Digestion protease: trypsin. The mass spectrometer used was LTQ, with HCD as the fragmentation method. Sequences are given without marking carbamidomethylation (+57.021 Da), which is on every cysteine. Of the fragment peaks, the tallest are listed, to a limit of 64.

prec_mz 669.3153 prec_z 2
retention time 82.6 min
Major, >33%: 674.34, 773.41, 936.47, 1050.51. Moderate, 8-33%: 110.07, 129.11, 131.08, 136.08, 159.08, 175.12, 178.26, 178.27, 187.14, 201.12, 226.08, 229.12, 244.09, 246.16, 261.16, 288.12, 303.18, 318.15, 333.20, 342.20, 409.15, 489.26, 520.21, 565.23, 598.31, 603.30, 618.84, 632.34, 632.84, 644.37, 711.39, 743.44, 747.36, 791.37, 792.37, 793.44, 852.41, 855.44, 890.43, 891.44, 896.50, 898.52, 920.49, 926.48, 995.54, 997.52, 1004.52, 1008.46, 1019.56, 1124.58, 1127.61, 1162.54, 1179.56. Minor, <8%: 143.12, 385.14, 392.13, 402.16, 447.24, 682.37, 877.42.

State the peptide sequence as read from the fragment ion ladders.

Precursor m/z 669.3153, charge 2+, neutral mass 1336.616 Da.

y-ion series, C-terminus onward, starting at 19.018 (water plus a proton):
y1 175.12: +156.10 = R
y2 303.18: +128.06 = Q
y3 489.26: +186.08 = W
y4 603.30: +114.04 = N
y5 674.34: +71.04 = A
y6 773.41: +99.07 = V
y7 936.47: +163.06 = Y
y8 1050.51: +114.04 = N
y9 1179.56: +129.05 = E
MH+ minus the last y ion: 158.06 = a gap that could be A + S, or G + T

b series, read from the N-terminus, beginning at a proton (1.007):
b2 159.08: +158.07 = a gap that could be A + S, or G + T
b3 288.12: +129.04 = E
b4 402.16: +114.04 = N
b5 565.23: +163.07 = Y

Together the steps give [158.07 Da]ENYVANWQR, with each open stretch written as its mass.

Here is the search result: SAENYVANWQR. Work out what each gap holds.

SA weighs 158.069, for the gap of 158.07.
Whole peptide: calculated 1336.616 Da, measured 1336.616.

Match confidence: 99%
Annotation:
131.08 a2
136.08 Y immonium
159.08 b2
175.12 y1
226.08 internal EN-H2O
244.09 internal EN
288.12 b3
303.18 y2
385.14 b4-NH3
402.16 b4
489.26 y3
565.23 b5
603.30 y4
674.34 y5
773.41 y6
936.47 y7
1050.51 y8
1162.54 y9-NH3
1179.56 y9